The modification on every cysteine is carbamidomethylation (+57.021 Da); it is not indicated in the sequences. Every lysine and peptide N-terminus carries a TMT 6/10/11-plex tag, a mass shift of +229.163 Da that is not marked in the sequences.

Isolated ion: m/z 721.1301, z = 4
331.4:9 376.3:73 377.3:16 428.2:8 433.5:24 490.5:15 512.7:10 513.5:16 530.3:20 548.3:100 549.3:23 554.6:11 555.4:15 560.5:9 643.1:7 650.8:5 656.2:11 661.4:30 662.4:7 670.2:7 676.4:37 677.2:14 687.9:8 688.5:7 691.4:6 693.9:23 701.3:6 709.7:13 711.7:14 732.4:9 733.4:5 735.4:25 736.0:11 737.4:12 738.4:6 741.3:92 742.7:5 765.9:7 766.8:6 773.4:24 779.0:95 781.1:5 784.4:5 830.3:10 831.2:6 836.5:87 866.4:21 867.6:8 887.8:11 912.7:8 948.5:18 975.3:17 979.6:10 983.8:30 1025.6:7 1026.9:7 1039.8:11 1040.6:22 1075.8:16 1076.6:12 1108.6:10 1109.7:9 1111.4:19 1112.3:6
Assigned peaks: y1 +K at 376.3 | y3 +N[+0.9840]G at 548.3 | y4 +L at 661.4 | y4 2+ at 331.4 | y5 +A at 732.4 | y12 2+ at 701.3 | y13 2+ +E at 765.9 | y14 2+ +E at 830.3 | b5 at 737.4 | b6 +E at 866.4 | b7 +L at 979.6 | b8 +E at 1108.6 | b10 2+ +NE at 676.4 | b11 2+ +E at 741.3 | b12 2+ +S at 784.4 | b16 2+ at 983.8 | b18 2+ +IA at 1075.8 | b19 2+ +A at 1111.4 | y3-H2O or y9 2+ at 530.3 | y1 iso1 at 377.3 | y3 iso1 at 549.3 | y4 iso1 at 662.4 | b5 iso1 at 738.4 | b6 iso1 at 867.6
Plausible peptides:
1. GFGFVELENEESQQAAIAALN[+0.9840]GK - 95%
PTMs: deamidation on N21 | Chemical formula: C122[13C]8H203N29[15N]2O42 | Calculated mass: 2880.4911 Da | Precursor mass error: +0.1 ppm | Matched intensity: 48% | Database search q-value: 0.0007 | Source protein: Single-stranded TG1-3 DNA-binding protein (PAPYR_3937, A0ABQ8UKZ5) | Residues: 205-227

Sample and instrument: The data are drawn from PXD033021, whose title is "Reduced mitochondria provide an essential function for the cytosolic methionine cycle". Organism(s): Paratrimastix pyriformis. Experimental condition: material: cells; tmt channels: differential centrifugation subcellular fractions (LOPIT). Enzyme: trypsin. The measurements used Orbitrap Fusion as the mass spectrometer and CID for fragmentation. Fragment tolerance: 0.5 m/z.